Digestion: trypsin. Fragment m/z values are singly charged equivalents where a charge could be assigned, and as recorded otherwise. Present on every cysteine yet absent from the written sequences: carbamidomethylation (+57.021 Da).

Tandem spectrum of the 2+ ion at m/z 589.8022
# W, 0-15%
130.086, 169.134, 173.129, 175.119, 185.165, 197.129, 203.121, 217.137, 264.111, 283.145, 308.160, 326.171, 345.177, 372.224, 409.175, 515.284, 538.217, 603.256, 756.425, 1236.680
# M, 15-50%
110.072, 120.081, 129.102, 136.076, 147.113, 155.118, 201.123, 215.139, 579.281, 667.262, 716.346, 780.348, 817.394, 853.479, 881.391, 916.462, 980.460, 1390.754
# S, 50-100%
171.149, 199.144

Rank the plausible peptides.
VVVTIEEM[Oxidation]DK
Match confidence: secure, 99%

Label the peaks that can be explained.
[(147.113, "y1"), (409.175, "y3"), (538.217, "y4"), (667.262, "y5"), (780.348, "y6"), (881.391, "y7"), (980.460, "y8"), (199.144, "b2"), (129.102, "y1-18"), (130.086, "y1-17"), (345.177, "y3-64"), (716.346, "y6-64"), (817.394, "y7-64"), (916.462, "y8-64"), (171.149, "a2")]

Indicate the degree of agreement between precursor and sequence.
Taking 589.8023 as the calculated m/z, the error equals -0.2 ppm.

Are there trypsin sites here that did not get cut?
Zero missed sites.